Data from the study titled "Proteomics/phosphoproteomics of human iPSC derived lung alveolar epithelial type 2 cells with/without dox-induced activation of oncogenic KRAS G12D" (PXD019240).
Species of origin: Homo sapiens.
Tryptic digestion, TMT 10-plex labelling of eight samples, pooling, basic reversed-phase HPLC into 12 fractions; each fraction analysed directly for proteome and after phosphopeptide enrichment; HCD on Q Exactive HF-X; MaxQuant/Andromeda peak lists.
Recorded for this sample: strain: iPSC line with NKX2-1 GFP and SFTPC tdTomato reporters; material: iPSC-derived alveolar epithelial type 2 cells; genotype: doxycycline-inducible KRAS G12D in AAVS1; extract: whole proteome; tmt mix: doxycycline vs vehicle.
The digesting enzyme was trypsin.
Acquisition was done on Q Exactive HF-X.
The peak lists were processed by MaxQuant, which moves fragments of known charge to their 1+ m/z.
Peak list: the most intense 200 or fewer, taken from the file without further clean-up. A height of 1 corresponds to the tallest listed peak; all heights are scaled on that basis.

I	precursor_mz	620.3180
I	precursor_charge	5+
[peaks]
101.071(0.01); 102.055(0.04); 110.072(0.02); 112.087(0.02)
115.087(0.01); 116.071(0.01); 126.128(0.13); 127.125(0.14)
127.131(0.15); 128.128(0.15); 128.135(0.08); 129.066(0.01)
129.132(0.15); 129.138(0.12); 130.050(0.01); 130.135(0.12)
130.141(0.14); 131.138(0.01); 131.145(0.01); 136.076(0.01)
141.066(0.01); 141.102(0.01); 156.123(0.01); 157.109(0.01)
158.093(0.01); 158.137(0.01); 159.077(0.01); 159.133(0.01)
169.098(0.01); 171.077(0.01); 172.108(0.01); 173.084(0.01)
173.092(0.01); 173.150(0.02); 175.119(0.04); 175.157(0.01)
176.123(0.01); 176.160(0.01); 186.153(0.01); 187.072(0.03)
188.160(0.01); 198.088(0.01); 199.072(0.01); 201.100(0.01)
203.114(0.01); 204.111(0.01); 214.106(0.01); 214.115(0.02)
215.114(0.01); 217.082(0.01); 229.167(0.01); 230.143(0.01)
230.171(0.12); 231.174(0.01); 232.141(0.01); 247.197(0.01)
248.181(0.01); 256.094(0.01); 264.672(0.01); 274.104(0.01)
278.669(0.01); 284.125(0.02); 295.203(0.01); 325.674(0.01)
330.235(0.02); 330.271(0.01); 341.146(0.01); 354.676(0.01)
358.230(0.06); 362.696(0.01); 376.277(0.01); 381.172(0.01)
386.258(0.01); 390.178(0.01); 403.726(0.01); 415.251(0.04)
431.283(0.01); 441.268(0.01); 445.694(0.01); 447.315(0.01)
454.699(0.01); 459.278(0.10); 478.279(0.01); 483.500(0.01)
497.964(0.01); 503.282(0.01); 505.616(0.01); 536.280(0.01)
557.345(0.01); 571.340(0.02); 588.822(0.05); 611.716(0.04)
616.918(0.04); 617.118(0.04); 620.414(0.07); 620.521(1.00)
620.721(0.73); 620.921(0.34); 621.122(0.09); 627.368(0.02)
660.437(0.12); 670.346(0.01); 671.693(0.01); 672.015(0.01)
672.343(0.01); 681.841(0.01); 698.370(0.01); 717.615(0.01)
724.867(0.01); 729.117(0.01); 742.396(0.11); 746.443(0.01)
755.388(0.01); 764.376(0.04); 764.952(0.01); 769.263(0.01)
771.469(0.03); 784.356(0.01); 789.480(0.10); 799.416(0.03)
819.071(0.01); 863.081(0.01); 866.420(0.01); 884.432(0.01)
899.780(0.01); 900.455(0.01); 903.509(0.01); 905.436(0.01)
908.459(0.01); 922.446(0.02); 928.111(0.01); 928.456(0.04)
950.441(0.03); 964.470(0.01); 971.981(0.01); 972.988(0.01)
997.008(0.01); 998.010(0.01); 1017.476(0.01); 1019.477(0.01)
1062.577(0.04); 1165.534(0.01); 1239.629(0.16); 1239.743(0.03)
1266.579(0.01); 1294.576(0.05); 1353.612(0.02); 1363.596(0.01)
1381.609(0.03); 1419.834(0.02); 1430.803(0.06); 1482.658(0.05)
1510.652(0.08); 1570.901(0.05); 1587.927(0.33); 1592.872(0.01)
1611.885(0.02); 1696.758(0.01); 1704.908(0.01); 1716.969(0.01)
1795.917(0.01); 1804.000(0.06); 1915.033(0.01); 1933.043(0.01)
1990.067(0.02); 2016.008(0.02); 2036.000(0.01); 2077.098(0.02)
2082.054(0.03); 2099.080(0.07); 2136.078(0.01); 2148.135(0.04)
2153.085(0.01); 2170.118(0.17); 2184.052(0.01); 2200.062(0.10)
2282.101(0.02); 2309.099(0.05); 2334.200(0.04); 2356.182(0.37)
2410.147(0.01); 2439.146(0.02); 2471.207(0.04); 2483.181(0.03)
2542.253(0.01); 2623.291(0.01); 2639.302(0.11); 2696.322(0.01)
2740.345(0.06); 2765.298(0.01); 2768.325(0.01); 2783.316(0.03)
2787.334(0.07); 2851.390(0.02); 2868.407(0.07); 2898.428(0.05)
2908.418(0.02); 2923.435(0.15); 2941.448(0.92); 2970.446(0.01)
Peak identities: imm Q at 101.071 | imm E at 102.055 | imm R-NH3 at 112.087 | reporter ion at 126.128 | reporter ion at 127.125 | reporter ion at 127.131 | reporter ion at 128.128 | reporter ion at 128.135 | reporter ion at 129.132 | reporter ion at 129.138 | reporter ion at 130.135 | reporter ion at 130.141 | reporter ion at 131.138 | reporter ion at 131.145 | internal AS-H2O at 141.066 | internal PA-CO at 141.102 | y1-H2O at 157.109 | y1-NH3 at 158.093 | internal AS at 159.077 | internal PA at 169.098 | y1 at 175.119 | y1 isotope at 176.123 | internal AD at 187.072 | internal ES-H2O at 199.072 | y2-NH3 at 215.114 | internal ES at 217.082 | whole tag at 230.171 | whole tag isotope at 231.174 | y2 at 232.141 | internal SGE-H2O at 256.094 | internal SGE at 274.104 | internal PAD at 284.125 | y3²⁺ at 295.203 | a1 at 330.235 | internal PADG at 341.146 | b1 at 358.230 | a2 at 431.283 | b2-H2O at 441.268 | b2 at 459.278 | y7²⁺ at 503.282 | parent-NH3⁵⁺ at 616.918 | parent-NH3⁵⁺ isotope at 617.118 | b4 at 627.368 | y4 at 660.437 | b5 at 742.396 | y5-H2O at 771.469 | y5 at 789.480 | b6 at 799.416 | a7 at 922.446 | b7 at 950.441 | y8 at 1062.577 | b10 at 1165.534 | a11 at 1266.579 | b11 at 1294.576 | a12 at 1353.612 | b12-H2O at 1363.596 | b12 at 1381.609 | y9 at 1419.834 | a13 at 1482.658 | b13 at 1510.652 | y11-NH3 at 1570.901 | y11 at 1587.927 | y12 at 1716.969 | y13 at 1804.000 | y14-H2O at 1915.033 | y14 at 1933.043 | y15 at 1990.067 | b16 at 2036.000 | y16 at 2077.098 | y17 at 2148.135 | b19 at 2309.099 | y19 at 2356.182 | y20 at 2471.207 | y21 at 2542.253 | y22 at 2639.302 | y23 at 2740.345 | b23 at 2923.435
Likeliest peptide: (tmt)-QTPADGEASGESEPAK(tmt)GSEEAK(tmt)GR, carrying a sodium ion in place of a proton (+21.982 Da) at an undetermined site
Certainty: high, 90%
Runners-up: n/a
Source protein: Solute carrier family 12 member 2 (SLC12A2, P55011) | Protein positions: 115-138 | Neutral mass: 3096.554 Da